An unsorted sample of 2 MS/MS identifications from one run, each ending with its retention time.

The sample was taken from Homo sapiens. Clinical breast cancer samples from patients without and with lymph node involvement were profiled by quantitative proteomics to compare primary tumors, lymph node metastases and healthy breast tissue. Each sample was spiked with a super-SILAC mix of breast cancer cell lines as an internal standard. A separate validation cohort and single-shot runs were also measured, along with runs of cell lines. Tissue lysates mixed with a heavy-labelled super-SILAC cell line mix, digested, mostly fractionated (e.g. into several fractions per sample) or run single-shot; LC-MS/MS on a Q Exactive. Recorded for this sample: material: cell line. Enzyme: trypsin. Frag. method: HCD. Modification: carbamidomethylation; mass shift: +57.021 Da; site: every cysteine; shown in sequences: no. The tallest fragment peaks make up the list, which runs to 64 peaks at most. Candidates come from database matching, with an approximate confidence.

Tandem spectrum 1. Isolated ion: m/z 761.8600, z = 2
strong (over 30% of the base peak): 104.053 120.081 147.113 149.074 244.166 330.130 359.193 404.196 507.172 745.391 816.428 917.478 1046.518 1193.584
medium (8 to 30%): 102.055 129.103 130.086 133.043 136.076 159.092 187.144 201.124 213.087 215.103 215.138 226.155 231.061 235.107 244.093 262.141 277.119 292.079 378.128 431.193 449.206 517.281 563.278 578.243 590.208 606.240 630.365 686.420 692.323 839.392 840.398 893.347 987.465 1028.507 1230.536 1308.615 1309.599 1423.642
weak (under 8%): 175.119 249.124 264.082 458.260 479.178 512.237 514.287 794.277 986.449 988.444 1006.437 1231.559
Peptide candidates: {"VN(+0.98)DFETADILCPK": 0.99}
Explained peaks: 102.06 = Imm-E, 120.08 = Imm-F, 129.10 = y1-H2O, 130.09 = y1-NH3, 133.04 = Imm-C(cam), 147.11 = y1, 215.10 = b2, 226.16 = y2-H2O, 231.06 = internal N(+0.98)D, 244.17 = y2, 249.12 = internal FE-CO, 277.12 = internal FE, 330.13 = b3, 378.13 = internal N(+0.98)DF, 404.20 = y3, 449.21 = internal FETA, 507.17 = internal N(+0.98)DFE, 517.28 = y4, 578.24 = a5, 606.24 = b5, 630.37 = y5, 745.39 = y6, 816.43 = y7, 893.35 = b8, 917.48 = y8, 1006.44 = b9, 1028.51 = y9-H2O, 1046.52 = y9, 1193.58 = y10, 1308.62 = y11, 1423.64 = y12
Looks chimeric with: MCNEFFEGFPDK (2+, m/z 760.81): 262.14 = y2, 292.08 = b2, 359.19 = y3, 563.28 = y5, 692.32 = y6, 839.39 = y7
tR = 130.9 min

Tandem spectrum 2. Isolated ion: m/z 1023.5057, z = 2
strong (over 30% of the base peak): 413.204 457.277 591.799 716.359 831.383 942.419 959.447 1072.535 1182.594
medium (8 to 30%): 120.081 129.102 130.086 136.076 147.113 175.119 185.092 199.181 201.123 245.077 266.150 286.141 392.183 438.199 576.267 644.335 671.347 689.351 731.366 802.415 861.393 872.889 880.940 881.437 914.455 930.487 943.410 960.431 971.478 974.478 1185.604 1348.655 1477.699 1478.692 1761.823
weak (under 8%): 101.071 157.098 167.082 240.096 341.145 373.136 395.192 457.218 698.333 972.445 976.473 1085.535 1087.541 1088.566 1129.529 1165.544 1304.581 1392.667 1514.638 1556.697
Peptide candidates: {"GDIPSVEYLLQN(+0.98)GSDPNVK": 0.99}
Explained peaks: 101.07 = Imm-Q, 129.10 = y1-H2O, 130.09 = y1-NH3, 136.08 = Imm-Y, 147.11 = y1, 157.10 = internal PS-CO, 167.08 = internal PS-H2O, 185.09 = internal PS, 286.14 = b3, 392.18 = internal VEY, 413.20 = internal DIPS, 457.28 = y4, 576.27 = internal PSVEY, 689.35 = internal PSVEYL, 698.33 = b7, 716.36 = y7, 831.38 = y8, 861.39 = b8, 880.94 = y16 2+, 881.44 = y16 2+ isotope, 942.42 = y9-NH3, 959.45 = y9, 974.48 = b9, 1072.54 = y10, 1185.60 = y11, 1348.66 = y12, 1477.70 = y13, 1478.69 = y13 isotope
tR = 156.1 min